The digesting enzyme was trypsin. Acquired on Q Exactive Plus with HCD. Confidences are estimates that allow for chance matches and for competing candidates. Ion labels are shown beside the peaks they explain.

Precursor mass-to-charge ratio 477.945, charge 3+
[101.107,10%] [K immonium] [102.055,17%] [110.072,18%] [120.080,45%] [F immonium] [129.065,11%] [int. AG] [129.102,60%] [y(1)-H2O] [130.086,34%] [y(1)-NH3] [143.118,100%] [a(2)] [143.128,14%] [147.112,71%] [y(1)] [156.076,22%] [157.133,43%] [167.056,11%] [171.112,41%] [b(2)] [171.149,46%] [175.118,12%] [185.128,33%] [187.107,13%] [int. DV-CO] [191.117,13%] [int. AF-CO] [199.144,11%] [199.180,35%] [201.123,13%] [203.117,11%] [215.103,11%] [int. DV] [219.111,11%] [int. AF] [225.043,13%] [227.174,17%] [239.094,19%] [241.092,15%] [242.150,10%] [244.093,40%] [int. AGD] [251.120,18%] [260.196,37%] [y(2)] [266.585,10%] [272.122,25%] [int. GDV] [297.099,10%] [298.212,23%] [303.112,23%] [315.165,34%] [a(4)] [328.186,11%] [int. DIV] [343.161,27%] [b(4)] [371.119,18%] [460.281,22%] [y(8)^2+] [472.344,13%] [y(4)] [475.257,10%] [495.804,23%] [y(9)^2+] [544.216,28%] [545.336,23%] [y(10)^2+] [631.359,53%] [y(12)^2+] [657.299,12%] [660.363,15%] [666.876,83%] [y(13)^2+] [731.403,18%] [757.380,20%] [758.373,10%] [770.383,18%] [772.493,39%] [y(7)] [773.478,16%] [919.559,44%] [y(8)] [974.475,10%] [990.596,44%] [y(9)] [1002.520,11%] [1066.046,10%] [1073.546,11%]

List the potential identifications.
VAGDVAFGKDIVLK [near certain]